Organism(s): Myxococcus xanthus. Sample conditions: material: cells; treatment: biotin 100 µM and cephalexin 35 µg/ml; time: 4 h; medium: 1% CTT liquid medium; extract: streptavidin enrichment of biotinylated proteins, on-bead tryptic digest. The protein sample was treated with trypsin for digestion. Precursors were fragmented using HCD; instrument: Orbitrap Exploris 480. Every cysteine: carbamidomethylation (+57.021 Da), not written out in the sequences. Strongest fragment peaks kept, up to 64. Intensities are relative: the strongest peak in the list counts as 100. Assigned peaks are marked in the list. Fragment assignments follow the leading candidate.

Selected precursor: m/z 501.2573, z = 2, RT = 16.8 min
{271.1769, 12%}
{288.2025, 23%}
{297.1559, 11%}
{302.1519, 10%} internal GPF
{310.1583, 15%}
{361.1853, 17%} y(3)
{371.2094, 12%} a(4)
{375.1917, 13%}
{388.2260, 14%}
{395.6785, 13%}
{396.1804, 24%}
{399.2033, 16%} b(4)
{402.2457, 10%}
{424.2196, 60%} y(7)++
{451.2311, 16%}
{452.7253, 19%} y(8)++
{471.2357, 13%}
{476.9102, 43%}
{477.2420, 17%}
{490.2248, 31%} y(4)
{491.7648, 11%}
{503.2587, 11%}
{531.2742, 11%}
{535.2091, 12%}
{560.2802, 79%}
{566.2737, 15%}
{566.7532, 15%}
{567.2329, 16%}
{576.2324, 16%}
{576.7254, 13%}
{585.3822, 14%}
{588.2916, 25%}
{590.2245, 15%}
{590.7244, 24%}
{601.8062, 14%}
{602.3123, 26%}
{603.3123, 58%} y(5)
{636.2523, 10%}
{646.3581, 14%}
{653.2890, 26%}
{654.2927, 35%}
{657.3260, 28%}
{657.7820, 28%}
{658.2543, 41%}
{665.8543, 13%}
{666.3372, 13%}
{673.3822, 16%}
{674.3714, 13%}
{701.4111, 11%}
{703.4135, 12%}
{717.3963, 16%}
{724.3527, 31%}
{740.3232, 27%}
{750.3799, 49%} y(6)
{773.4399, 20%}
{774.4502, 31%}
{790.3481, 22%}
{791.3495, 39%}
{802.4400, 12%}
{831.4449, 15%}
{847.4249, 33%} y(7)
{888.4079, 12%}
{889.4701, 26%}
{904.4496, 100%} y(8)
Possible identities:
#1 PGPFIEDAR, secure, 99%
Mods: none
Monoisotopic mass: 1000.4978 Da
Error: +2.2 ppm
Intensity explained: 28%
Cleavages seen: 6 of 8
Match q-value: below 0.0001
Precursor neutral mass: 1000.500 Da
Stretches of unproven order: D7-R9
Looks chimeric with: APQAAGVIHSDFER, charge 3, m/z 499.92; its peaks: b(3) at 297.1559 | y(3) at 451.2311 | y(5) at 653.2890 | y(6) at 790.3481